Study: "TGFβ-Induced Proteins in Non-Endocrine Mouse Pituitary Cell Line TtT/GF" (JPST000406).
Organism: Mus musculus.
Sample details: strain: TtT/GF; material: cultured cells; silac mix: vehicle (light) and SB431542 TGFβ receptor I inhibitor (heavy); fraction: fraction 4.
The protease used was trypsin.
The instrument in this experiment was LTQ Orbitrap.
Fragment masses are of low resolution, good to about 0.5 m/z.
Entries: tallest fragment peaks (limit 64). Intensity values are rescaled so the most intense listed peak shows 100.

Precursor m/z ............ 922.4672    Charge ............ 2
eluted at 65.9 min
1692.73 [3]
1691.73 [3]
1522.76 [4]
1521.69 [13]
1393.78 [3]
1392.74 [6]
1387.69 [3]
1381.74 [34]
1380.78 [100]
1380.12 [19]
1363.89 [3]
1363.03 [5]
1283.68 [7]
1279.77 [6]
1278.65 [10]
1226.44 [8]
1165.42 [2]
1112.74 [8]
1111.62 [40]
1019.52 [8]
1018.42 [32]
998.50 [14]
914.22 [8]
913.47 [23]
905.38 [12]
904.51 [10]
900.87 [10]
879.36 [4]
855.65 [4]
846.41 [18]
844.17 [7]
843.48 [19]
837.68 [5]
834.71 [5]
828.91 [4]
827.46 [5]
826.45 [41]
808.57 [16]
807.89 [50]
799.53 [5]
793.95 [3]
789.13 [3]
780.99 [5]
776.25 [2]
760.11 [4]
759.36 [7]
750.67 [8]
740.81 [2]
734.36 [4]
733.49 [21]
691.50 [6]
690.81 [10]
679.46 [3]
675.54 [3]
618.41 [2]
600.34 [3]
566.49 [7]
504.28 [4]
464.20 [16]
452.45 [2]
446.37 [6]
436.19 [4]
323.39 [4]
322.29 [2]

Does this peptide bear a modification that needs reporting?
Yes. Modification(s): a heavy SILAC label on K18.

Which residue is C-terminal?
Lysine [K].

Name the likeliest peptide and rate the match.
1. SAAPHPGDIGDFINEGLK[Label:13C(6)] - 0.99

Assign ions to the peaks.
679.46 = y6, 826.45 = y7, 998.50 = y9, 1111.62 = y10, 1283.68 = y12, 1380.78 = y13, 690.81 = y13²⁺, 759.36 = y14²⁺, 807.89 = y15²⁺, 843.48 = y16²⁺, 464.20 = b5, 618.41 = b7, 733.49 = b8, 846.41 = b9, 1018.42 = b11, 1165.42 = b12, 1278.65 = b13, 1392.74 = b14, 1521.69 = b15, 1691.73 = b17, 600.34 = b7-H2O, 436.19 = a5, 913.47 = prec-H2O²⁺, 734.36 = b8 isotope, 827.46 = y7 isotope, 1019.52 = b11 isotope, 1112.74 = y10 isotope, 1279.77 = b13 isotope, 1381.74 = y13 isotope, 1393.78 = b14 isotope, 1522.76 = b15 isotope, 1692.73 = b17 isotope

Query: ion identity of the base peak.
Ion y13 is the peak at m/z 1380.78: the last 13 residues (PGDIGDFINEGLK), charge 1+.

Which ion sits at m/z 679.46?
Assignment for m/z 679.46: y6, i.e. the last 6 residues (INEGLK), charge 1+.

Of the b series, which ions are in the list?
b5, b7, b8, b9, b11, b12, b13, b14, b15 and b17.